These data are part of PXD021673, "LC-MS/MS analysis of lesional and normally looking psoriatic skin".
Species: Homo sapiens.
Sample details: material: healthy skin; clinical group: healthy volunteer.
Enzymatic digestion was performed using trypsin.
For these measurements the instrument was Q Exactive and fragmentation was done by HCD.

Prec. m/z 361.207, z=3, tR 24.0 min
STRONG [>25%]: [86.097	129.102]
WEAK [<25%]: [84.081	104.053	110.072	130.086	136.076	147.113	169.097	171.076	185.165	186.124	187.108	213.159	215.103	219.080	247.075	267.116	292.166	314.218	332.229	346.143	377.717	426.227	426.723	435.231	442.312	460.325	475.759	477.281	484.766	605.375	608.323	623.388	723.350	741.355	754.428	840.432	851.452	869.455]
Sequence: IVDMYKGKK
Reliability: very high, 99%
PTMs: none
Elemental formula: C49H84N12O13S
Share of listed intensity explained: 91%
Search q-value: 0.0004
Taxon: Homo sapiens
Measured neutral mass: 1080.599 Da
Annotation: 84.081 immonium K-NH3; 86.097 immonium L/I; 104.053 immonium M; 129.102 y1-H2O; 130.086 y1-NH3; 136.076 immonium Y; 147.113 y1; 185.165 a2; 186.124 internal KG; 187.108 internal VD-CO; 213.159 b2; 215.103 internal VD; 219.080 internal DM-CO; 247.075 internal DM; 292.166 internal YK; 314.218 y3-H2O; 332.229 y3; 346.143 internal VDM; 377.717 y6++; 426.227 y7-H2O++; 435.231 y7++; 442.312 y4-H2O; 460.325 y4; 475.759 y8-H2O++; 477.281 internal YKGK; 484.766 y8++; 623.388 y5; 754.428 y6; 851.452 y7-H2O; 869.455 y7